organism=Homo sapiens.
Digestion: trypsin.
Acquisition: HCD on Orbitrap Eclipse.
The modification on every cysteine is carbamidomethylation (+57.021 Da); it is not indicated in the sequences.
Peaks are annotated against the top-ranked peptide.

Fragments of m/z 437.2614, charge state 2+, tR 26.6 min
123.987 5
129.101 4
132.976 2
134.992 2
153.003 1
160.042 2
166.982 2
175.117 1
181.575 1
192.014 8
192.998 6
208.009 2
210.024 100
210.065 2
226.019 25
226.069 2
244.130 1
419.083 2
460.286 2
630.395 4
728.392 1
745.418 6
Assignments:
ion	m/z
y1	175.117
y4	460.286
y6	630.395
y7	745.418
b2	244.130
y7-17	728.392
Sequence: KN(deam)GIVVSR (very likely, 85%)
Modified residues: deamidation on N2; Theoretical neutral mass: 872.5080 Da; Intensity explained: 9%; Bonds covered: 4 of 7; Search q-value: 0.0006; Protein match: Mucin-5AC (MUC5AC, P98088); Neutral mass: 872.508 Da; Order taken from the database: G3-I4, V5-S7